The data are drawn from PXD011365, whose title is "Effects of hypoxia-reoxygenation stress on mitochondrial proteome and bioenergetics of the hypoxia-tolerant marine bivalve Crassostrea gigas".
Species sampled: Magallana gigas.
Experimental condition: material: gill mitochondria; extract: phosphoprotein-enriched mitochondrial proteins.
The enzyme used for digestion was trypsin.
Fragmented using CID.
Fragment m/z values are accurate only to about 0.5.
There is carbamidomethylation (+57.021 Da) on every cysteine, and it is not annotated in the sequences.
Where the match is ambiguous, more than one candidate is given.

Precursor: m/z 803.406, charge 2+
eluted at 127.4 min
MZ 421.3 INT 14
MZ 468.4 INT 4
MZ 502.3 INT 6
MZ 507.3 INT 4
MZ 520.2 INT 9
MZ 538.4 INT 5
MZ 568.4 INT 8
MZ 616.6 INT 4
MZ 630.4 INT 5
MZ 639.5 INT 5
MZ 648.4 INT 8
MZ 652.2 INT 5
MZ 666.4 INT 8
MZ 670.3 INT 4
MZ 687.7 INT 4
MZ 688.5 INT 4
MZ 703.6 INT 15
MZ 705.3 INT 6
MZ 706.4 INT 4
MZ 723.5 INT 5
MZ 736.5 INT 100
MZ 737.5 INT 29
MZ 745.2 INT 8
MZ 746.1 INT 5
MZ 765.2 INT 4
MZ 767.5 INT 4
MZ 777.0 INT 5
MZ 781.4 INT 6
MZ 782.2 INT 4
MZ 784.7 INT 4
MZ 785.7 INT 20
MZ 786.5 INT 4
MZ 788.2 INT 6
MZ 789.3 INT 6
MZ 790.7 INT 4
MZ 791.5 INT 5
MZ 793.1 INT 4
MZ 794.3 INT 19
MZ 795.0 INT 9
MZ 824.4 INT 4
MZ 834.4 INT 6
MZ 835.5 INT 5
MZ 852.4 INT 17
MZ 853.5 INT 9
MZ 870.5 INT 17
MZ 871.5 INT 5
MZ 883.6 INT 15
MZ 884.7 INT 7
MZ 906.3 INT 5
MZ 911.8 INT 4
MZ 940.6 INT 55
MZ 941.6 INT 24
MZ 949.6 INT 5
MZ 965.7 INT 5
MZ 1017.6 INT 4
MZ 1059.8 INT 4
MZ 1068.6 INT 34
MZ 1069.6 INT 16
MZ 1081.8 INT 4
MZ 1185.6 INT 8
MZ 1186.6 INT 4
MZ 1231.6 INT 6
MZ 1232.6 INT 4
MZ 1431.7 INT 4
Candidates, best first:
- SLSSYQGFPAFFVR: confident
Chemical formula: C77H108N18O20
Calculated monoisotopic mass: 1604.7987 Da
Explained intensity: 70%
Observed mass: 1604.797 Da
Cleavage: one end was not made by the enzyme
Peak annotations:
- 421.3: y_3
- 520.2: b_5-H2O
- 538.4: b_5
- 568.4: y_4
- 639.5: y_5
- 648.4: b_6-H2O
- 666.4: b_6
- 703.6: y_12^2
- 705.3: b_7-H2O
- 723.5: b_7
- 736.5: y_6
- 737.5: y_6 M+1
- 794.3: p-H2O^2
- 852.4: b_8-H2O
- 853.5: b_8-H2O M+1
- 870.5: b_8
- 871.5: b_8 M+1
- 883.6: y_7
- 884.7: y_7 M+1
- 940.6: y_8
- 941.6: y_8 M+1
- 949.6: b_9-H2O
- 1068.6: y_9
- 1069.6: y_9 M+1
- 1185.6: b_11
- 1186.6: b_11 M+1
- 1431.7: b_13